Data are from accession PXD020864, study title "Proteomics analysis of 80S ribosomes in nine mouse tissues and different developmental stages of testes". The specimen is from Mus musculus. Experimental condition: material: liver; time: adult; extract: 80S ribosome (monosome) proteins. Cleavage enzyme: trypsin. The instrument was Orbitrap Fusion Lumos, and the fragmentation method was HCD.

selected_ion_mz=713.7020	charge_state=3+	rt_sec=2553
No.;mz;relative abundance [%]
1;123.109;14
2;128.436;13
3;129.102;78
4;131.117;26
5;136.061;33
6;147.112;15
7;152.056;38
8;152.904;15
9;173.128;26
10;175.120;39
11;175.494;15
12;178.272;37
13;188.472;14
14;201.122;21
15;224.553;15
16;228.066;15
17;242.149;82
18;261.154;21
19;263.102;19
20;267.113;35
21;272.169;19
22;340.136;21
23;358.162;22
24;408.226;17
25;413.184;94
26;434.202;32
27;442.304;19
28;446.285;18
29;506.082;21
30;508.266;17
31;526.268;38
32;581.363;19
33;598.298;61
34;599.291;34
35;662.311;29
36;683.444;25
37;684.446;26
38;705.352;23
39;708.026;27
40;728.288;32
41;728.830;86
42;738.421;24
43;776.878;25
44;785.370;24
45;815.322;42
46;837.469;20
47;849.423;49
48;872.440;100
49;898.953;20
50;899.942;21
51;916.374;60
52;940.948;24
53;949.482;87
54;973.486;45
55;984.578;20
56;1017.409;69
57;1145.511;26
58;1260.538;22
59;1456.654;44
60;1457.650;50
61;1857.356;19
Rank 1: LQTVKLPVDKTTSC(cam)C(cam)FGGK - 0.99
PTMs: carbamidomethylation on C14 and carbamidomethylation on C15 | Monoisotopic mass: 2138.0864 Da | Mass error: -1.0 ppm | Protein match: Regucalcin (Rgn, Q64374) | Position in protein: 235-253 | Species: Mus musculus
Fragment ions:
y1 +K: 147.112
y3 +GG: 261.154
y4 +F: 408.226
y6 +C(cam)C(cam): 728.288
y7 +S: 815.322
y8 +T: 916.374
y9 +T: 1017.409
y10 +K: 1145.511
y11 +D: 1260.538
y13 +PV: 1456.654
y13++: 728.830
y14++ +L: 785.370
y15++ +K: 849.423
y16++ +V: 898.953
y17++ +T: 949.482
b2 +LQ: 242.149
b6: 683.444
y1-H2O: 129.102
y17-NH3++: 940.948
precursor-NH3+++: 708.026
TVKL internal: 442.304
y13 isotope: 1457.650